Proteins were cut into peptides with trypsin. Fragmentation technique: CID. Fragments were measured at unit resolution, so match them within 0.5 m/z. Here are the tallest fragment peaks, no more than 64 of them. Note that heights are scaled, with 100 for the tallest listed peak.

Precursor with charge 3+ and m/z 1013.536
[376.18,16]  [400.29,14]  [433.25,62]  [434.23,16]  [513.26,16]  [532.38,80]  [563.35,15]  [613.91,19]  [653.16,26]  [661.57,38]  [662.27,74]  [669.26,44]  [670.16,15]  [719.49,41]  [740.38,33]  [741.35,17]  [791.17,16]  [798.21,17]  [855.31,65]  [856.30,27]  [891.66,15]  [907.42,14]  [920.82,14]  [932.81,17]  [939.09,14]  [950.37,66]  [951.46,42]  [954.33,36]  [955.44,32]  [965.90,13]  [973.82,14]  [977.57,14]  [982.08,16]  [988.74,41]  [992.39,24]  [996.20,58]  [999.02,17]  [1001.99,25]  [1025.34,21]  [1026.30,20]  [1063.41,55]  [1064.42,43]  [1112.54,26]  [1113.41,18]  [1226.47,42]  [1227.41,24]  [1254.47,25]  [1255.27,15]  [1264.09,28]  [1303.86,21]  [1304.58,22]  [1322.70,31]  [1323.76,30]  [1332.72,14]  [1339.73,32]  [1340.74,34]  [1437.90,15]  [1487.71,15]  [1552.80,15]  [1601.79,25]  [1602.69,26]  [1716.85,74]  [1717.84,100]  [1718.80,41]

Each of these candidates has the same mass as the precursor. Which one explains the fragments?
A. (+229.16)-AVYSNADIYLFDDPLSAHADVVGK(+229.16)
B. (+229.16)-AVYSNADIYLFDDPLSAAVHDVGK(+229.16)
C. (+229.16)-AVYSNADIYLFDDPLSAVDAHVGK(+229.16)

Final answer: C, (+229.16)-AVYSNADIYLFDDPLSAVDAHVGK(+229.16).

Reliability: very high
Assigned peaks:
* 532.38 = y3
* 1716.85 = b13
* 950.37 = b7
* 855.31 = y6
* 433.25 = y2
* 1063.41 = b8
* 669.26 = y4
* 1064.42 = b8+i
* 951.46 = b7+i
* 1226.47 = b9
* 988.74 = y16²⁺
* 719.49 = y12²⁺
* 954.33 = y7
* 1340.74 = b10+i
* 740.38 = y5
* 1339.73 = b10
* 1322.70 = y11
* 1323.76 = y11+i
* 856.30 = y6+i
* 1602.69 = b12+i
* 1112.54 = y9
* 1601.79 = b12
* 1254.47 = b21²⁺
* 1227.41 = b9+i
* 1304.58 = y11-H2O
* 1303.86 = b22²⁺
* 1025.34 = y8
* 1113.41 = y9+i
* 741.35 = y5+i
* 376.18 = y1
* 513.26 = y8²⁺
* 434.23 = y2+i
* 1552.80 = y13
* 670.16 = y4+i
* 563.35 = b3
* 1437.90 = y12
* 400.29 = b2
* 907.42 = b14²⁺ or y15²⁺